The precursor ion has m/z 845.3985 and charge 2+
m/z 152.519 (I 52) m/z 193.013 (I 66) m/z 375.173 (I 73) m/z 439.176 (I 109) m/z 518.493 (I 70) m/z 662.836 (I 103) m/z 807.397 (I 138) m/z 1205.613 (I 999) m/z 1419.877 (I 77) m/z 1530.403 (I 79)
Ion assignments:
  807.397 y7
  1205.613 y11
  662.836 y12-18^2+
Possible sequences:
1. EAM(+15.99)HPLTSPYVTGDR | tentative
Measured neutral mass: 1688.782 Da

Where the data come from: The study covers Spodoptera frugiperda and Trichoplusia ni. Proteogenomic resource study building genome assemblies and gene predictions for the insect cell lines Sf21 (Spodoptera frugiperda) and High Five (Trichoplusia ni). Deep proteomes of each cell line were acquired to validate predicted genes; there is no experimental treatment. Recorded for this sample: strain: High Five; material: cells; extract: tryptic peptides, high pH reversed-phase prefractionated; method: MaxQuant Andromeda peak list, HCD FTMS. Digestion protease: trypsin. Fragments with a clear isotope pattern were recalculated as singly charged ions.